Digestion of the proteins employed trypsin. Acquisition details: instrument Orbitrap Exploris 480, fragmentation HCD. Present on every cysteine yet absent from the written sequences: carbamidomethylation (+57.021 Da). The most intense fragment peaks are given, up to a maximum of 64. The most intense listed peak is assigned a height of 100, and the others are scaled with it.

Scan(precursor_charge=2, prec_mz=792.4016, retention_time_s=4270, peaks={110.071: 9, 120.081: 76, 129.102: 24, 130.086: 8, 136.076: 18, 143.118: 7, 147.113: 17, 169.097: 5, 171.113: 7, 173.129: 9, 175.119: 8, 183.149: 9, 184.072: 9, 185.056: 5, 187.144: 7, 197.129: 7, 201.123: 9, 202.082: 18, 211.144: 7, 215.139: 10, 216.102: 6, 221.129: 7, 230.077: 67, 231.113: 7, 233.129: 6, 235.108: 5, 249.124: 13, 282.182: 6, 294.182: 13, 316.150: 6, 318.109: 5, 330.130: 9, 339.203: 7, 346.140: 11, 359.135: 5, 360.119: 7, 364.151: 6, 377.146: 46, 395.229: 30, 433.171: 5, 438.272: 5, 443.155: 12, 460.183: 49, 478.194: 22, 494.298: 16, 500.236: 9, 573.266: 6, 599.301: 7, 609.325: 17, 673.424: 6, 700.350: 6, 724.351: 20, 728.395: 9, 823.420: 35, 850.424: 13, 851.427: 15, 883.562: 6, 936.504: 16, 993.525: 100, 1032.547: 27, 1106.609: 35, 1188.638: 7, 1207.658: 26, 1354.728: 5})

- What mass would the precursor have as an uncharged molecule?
  Subtract 1.00728 from the m/z and multiply the result by 2: 1582.789 Da.

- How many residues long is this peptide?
  14 amino acid residues.

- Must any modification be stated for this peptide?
  No reportable modification.

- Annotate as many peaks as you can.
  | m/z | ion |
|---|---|
| 120.081 | Imm-F |
| 129.102 | y1-H2O |
| 130.086 | y1-NH3 |
| 143.118 | int(IG-CO) |
| 147.113 | y1 |
| 171.113 | int(IG) |
| 173.129 | int(VT-CO) |
| 187.144 | int(TI-CO) |
| 197.129 | int(TI-H2O) |
| 201.123 | int(VT) |
| 202.082 | a2 |
| 215.139 | int(TI) |
| 221.129 | int(FT-CO) |
| 230.077 | b2 |
| 231.113 | int(FT-H2O) |
| 249.124 | int(FT) |
| 294.182 | y2 |
| 316.150 | int(DVT) |
| 330.130 | int(VDD) |
| 346.140 | int(DFT-H2O) |
| 359.135 | b3-H2O |
| 360.119 | b3-NH3 |
| 364.151 | int(DFT) |
| 377.146 | b3 |
| 395.229 | y3 |
| 460.183 | b4-H2O |
| 478.194 | b4 |
| 494.298 | y4 |
| 573.266 | b5-H2O |
| 609.325 | y5 |
| 724.351 | y6 |
| 823.420 | y7 |
| 936.504 | y8 |
| 993.525 | y9 |
| 1106.609 | y10 |
| 1207.658 | y11 |
| 1354.728 | y12 |

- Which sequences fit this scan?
  1) NDFTIGIVDDVTFK (0.99)

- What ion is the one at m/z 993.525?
  m/z: 993.525 | Ion: y9 | Description: the last 9 residues (GIVDDVTFK), charge 1+

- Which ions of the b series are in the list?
  b2, b3 and b4.

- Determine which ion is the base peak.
  m/z 993.525 is labelled y9, which refers to the last 9 residues (GIVDDVTFK), charge 1+.

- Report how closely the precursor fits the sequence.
  Theoretical m/z 792.4012; mass error +0.5 ppm.